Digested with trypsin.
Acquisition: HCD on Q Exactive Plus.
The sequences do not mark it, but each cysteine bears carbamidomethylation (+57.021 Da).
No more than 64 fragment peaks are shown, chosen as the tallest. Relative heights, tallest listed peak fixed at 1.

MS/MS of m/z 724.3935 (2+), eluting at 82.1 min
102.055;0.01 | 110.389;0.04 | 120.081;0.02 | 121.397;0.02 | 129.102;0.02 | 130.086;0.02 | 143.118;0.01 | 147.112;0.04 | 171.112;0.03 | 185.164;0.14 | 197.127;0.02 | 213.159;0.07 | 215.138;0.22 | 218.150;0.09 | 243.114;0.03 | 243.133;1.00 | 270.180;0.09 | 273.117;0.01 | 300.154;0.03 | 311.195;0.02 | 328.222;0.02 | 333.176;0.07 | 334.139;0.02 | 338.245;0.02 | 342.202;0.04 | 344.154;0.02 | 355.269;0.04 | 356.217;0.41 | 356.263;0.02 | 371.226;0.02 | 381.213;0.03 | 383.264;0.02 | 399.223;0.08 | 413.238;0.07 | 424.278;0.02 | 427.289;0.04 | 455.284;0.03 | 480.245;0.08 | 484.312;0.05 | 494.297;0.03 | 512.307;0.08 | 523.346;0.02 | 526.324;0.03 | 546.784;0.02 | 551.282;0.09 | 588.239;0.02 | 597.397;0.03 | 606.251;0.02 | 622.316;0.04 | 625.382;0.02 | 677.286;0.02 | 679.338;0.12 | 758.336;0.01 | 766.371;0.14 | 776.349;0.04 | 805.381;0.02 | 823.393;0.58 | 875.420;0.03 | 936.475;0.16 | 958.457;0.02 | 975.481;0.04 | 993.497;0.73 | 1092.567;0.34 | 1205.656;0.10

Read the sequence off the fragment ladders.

At charge 2+, a precursor m/z of 724.3935 gives a neutral mass of 1446.772 Da.

Take water plus a proton (19.018) as the start and read the y series from the C-terminus:
y1 147.112: +128.094 = K
y2 218.150: +71.038 = A
y3 333.176: +115.026 = D
y4 480.245: +147.069 = F
y5 551.282: +71.037 = A
y6 622.316: +71.034 = A
y7 679.338: +57.022 = G
y8 766.371: +87.033 = S
y9 823.393: +57.022 = G
y10 936.475: +113.082 = L/I
y11 993.497: +57.022 = G
y12 1092.567: +99.070 = V
y13 1205.656: +113.089 = L/I
Remaining mass between the last y ion and MH+: 242.12 = maybe E + L/I, or K + N; order not shown

Series: b; read from: N-terminus; start: a proton (1.007):
b2 243.133: +242.126 = maybe E + L/I, or K + N; order not shown
b3 356.217: +113.084 = L/I
b4 455.284: +99.067 = V
b5 512.307: +57.023 = G

These singly charged ions give only part of the sequence: <242.126>LVGLGSGAAFDAK. Mass does not tell L from I, so L stands for either.

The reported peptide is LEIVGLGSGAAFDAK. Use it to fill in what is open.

242.126 Da is LE, whose residues add up to 242.127.
Total: 1446.772 Da calculated, 1446.772 Da from the precursor.

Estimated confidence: 0.99
Assigned peaks:
- immonium E, 102.055
- immonium F, 120.081
- y1-H2O, 129.102
- y1-NH3, 130.086
- internal GL-CO, 143.118
- y1, 147.112
- internal GL, 171.112
- internal IV-CO, 185.164
- internal IV, 213.159
- a2, 215.138
- y2, 218.150
- b2, 243.133
- internal IVG, 270.180
- internal GSGA, 273.117
- a3, 328.222
- y3, 333.176
- internal AFD, 334.139
- internal EIV, 342.202
- b3, 356.217
- internal IVGL, 383.264
- internal EIVG, 399.223
- a4, 427.289
- b4, 455.284
- y4, 480.245
- a5, 484.312
- b5-H2O, 494.297
- b5, 512.307
- y12 2+, 546.784
- y5, 551.282
- y6, 622.316
- y7, 679.338
- y8, 766.371
- y9-H2O, 805.381
- y9, 823.393
- y10, 936.475
- y11-H2O, 975.481
- y11, 993.497
- y12, 1092.567
- y13, 1205.656